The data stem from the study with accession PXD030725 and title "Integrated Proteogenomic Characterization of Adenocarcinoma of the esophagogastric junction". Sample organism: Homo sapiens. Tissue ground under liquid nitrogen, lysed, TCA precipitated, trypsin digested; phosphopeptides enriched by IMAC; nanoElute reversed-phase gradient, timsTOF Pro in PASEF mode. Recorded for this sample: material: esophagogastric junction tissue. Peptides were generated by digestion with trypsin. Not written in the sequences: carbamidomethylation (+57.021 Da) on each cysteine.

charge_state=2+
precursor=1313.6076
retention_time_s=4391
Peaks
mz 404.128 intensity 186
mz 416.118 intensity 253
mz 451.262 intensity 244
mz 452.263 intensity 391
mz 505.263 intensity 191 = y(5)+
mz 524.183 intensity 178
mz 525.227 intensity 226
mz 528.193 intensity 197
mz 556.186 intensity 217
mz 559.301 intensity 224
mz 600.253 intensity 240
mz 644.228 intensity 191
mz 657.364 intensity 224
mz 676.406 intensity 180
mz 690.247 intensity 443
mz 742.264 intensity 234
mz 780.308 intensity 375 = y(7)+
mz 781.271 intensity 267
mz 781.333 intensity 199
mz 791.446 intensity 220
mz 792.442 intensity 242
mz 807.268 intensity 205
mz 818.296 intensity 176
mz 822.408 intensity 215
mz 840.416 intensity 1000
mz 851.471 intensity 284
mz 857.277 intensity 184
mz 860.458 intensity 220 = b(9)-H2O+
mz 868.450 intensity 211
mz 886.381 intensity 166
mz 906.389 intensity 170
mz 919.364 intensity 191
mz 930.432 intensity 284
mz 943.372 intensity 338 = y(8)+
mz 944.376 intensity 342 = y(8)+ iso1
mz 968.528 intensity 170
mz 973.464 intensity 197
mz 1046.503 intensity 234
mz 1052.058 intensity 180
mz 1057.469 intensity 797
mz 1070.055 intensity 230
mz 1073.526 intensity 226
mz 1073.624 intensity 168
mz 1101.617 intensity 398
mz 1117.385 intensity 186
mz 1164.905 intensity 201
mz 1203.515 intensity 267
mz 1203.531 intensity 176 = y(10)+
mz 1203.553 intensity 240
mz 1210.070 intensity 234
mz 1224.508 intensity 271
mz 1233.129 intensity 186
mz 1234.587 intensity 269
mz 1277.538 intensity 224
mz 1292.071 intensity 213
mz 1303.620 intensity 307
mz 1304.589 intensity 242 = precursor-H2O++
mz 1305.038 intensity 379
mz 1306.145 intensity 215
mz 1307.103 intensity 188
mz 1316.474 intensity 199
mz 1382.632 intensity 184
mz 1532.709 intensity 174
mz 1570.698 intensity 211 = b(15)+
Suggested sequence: FLATSIASSDDDSLFIYDCSAAEK (60%)
Measured neutral mass: 2625.201 Da